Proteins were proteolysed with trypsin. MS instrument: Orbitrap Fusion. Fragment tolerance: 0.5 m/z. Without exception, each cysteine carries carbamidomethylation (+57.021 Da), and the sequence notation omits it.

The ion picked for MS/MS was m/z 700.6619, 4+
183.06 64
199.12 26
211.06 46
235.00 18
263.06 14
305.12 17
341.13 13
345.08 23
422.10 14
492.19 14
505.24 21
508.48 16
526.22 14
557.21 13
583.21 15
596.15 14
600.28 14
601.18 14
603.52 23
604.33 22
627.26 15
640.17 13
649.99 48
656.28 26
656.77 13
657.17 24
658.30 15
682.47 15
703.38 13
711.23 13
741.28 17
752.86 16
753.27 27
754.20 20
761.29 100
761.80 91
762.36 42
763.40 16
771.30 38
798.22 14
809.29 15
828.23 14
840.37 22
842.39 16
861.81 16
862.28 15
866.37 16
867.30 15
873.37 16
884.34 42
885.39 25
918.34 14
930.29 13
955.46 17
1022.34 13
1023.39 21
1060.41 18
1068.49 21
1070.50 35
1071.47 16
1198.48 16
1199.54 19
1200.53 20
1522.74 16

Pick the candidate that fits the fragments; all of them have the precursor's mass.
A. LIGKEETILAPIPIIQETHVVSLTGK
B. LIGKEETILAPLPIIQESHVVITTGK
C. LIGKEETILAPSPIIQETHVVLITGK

Best fit: A

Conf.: 0.99
Matched peaks: 199.12 is a2+ | 305.12 is y3+ | 505.24 is y5+ | 583.21 is b11++ | 656.28 is y12++ | 703.38 is y7+ | 753.27 is b7-H2O+ | 761.29 is y14++ | 771.30 is b7+ | 840.37 is y8+ | 866.37 is y16++ or b8-H2O+ | 884.34 is b8+ | 885.39 is b8+ 13C | 930.29 is b17++ | 1068.49 is b10+ | 1070.50 is y10+ | 1071.47 is y10+ 13C | 1198.48 is y11+